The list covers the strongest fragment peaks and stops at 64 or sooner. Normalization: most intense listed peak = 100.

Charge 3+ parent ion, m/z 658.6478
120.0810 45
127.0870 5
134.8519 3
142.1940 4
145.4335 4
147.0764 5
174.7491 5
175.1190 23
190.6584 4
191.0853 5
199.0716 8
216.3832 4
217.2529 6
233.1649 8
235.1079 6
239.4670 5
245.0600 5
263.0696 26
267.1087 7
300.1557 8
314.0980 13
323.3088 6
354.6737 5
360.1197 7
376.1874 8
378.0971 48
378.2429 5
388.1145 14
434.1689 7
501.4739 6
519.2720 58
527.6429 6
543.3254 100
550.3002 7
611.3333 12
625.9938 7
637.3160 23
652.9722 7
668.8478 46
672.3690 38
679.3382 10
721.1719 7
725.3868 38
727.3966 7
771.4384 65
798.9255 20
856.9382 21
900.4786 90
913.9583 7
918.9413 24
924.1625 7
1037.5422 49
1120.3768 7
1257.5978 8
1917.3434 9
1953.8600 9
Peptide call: M(+15.99)DDFLDALHEVEPSAIR
Chance of being right: 0.99
Competing matches: none
Molecular formula: C85H132N22O30S
Precursor mass error: +0.8 ppm
Explained intensity: 75%
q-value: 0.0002
Measured neutral mass: 1972.922 Da
Order not shown by the fragments: A7-L8, P13-I16
Fragment ions: 175.12 [y1], 543.33 [y5], 672.37 [y6], 771.44 [y7], 900.48 [y8], 1037.54 [y9], 519.27 [y9^2+], 611.33 [y11^2+], 668.85 [y12^2+], 725.39 [y13^2+], 798.93 [y14^2+], 913.96 [y16^2+], 263.07 [b2], 378.10 [b3], 199.07 [b2-CH4SO], 245.06 [b2-H2O], 314.10 [b3-CH4SO], 637.32 [precursor-CH4SO^3+], 652.97 [precursor-NH3^3+], 267.11 [int. HE], 300.16 [int. LDA], 376.19 [int. DFL], 120.08 [immonium F]

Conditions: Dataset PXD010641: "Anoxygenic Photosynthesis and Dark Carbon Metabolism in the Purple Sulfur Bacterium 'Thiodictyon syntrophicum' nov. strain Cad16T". The biological source of the sample is Candidatus Thiodictyon syntrophicum str. Cad16. Sample conditions: strain: Cad16T; genome: GCA_002813775.1; material: cells from in situ dialysis bag culture; medium: autotrophic Pfennig's medium II; setting: Lake Cadagno chemocline, in situ. Proteins were subjected to digestion with trypsin. Instrument: Q Exactive (fragmentation by HCD).